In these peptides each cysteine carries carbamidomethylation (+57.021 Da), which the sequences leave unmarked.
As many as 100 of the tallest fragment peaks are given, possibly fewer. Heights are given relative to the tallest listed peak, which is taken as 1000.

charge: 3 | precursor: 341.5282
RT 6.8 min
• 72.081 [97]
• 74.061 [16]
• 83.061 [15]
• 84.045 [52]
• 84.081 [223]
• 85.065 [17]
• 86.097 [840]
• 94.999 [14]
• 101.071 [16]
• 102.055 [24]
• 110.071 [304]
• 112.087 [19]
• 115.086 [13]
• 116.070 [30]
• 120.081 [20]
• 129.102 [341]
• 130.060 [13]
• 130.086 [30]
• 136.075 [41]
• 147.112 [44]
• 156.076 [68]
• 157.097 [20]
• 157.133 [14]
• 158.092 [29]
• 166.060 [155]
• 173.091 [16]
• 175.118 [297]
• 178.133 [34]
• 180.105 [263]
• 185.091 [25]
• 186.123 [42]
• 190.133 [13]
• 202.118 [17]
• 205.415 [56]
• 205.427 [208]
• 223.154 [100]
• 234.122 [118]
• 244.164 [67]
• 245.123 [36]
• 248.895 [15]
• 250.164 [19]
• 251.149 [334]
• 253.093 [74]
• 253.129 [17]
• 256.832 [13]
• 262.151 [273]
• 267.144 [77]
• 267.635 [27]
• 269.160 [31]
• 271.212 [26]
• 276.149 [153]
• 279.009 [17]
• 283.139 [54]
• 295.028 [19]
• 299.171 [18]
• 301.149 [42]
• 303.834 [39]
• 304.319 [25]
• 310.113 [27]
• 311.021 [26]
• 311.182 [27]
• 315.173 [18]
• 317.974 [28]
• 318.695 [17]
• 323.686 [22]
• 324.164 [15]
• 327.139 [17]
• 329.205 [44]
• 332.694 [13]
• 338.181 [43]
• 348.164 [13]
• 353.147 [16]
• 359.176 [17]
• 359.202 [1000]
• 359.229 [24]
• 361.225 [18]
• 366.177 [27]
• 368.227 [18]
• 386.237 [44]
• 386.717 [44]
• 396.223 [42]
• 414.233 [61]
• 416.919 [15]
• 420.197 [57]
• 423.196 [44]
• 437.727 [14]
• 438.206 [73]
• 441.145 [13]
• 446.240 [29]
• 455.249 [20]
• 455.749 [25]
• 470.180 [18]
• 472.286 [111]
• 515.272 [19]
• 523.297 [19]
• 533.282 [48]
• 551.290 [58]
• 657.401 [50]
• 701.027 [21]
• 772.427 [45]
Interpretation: KLGDHLPSR, 98%
PTMs: none
Elemental formula: C44H75N15O13
Calculated monoisotopic mass: 1021.5669 Da
Matched intensity: 63%
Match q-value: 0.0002
From protein: Patatin-like phospholipase domain-containing protein 2 (Pnpla2, Q8BJ56)
Location: 386-394
Taxon: Mus musculus
Precursor neutral mass: 1021.563 Da
Fragment matches: {"y1": 175.118, "y2": 262.151, "y3": 359.202, "y3++": 180.105, "y4": 472.286, "b4": 414.233, "b5": 551.290, "b5++": 276.149, "b6++": 332.694, "y1-NH3": 158.092, "y2-NH3": 245.123, "b4-H2O": 396.223, "b5-H2O": 533.282, "b5-H2O++": 267.144, "b5-NH3++": 267.635, "b6-H2O++": 323.686, "a3": 271.212, "a4": 386.237, "a5": 523.297, "int PS-CO": 157.097, "int PS": 185.091, "int HL-CO": 223.154, "int HL": 251.149, "int DH": 253.093, "int GDH": 310.113, "int DHL": 366.177, "int LGDH": 423.196, "Imm-K-NH3": 84.081, "Imm-L/I": 86.097, "Imm-H": 110.071, "Imm-R-NH3": 112.087}

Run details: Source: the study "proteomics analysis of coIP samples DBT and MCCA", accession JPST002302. Derived from Mus musculus. The proteins were cleaved with trypsin. Mass spectrometer Q Exactive, fragmentation HCD.